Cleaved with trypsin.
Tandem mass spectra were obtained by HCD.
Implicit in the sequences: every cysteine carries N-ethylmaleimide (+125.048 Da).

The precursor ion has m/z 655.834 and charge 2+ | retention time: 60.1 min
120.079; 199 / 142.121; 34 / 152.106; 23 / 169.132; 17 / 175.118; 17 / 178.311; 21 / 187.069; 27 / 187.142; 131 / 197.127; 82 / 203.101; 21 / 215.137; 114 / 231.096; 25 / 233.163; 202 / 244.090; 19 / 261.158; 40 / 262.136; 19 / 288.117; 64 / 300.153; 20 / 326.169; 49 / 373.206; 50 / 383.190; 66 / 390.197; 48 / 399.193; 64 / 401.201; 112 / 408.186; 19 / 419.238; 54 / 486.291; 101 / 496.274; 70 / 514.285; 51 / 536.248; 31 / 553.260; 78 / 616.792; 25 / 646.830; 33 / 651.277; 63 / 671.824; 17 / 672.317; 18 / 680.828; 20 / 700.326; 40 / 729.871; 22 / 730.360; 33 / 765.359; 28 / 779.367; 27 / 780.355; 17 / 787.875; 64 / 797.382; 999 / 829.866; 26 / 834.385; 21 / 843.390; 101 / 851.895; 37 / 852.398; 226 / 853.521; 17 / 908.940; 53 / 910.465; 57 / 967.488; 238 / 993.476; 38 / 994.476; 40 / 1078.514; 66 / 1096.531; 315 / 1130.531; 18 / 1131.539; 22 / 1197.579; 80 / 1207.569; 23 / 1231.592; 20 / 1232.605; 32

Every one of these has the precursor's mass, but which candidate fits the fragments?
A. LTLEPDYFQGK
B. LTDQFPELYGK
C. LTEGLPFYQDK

C, namely LTEGLPFYQDK. Matched b and y fragment ions: 3 for A, 3 for B and 13 for C.

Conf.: 99%
Ions assigned: y2 (262.136), y3 (390.197), y4 (553.260), y5 (700.326), y6 (797.382), y6^2+ (399.193), y7 (910.465), y8 (967.488), y9 (1096.531), y10 (1197.579), b2 (215.137), b4 (401.201), b5 (514.285), y6-18 (779.367), y6-17 (780.355), y9-18 (1078.514), b2-18 (197.127), b3-18 (326.169), b4-18 (383.190), b5-18 (496.274), a2 (187.142), a4 (373.206), a5 (486.291), prec-18^2+ (646.830), int(EG) (187.069), int(TE-28) (203.101), int(TE) (231.096), int(QD) (244.090), int(TEG) (288.117), int(EGL) (300.153), int(PFYQ) (536.248), int(PFYQD) (651.277), imm F (120.079)